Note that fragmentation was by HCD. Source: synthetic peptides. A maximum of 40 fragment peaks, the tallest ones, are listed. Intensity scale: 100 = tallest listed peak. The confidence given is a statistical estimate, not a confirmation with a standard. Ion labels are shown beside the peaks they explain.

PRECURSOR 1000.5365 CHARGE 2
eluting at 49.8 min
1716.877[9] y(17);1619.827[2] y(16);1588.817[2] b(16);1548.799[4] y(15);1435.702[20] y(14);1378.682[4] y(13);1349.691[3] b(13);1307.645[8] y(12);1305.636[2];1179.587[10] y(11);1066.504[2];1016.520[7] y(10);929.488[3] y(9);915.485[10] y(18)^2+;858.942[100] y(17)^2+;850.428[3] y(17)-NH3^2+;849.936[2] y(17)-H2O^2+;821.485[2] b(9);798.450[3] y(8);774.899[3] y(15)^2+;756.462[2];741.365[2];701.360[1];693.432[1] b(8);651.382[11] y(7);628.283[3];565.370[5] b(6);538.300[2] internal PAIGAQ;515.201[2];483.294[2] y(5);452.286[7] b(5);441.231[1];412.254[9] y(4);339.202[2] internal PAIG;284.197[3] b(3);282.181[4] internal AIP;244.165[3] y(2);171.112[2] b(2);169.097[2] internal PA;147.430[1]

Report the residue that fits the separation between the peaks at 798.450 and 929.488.
The gap amounts to 131.038; the matching residue is methionine (M) at residue mass 131.040.

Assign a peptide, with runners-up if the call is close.
VAIPAIGAQYSMFPAAPAPK (prob. 0.99)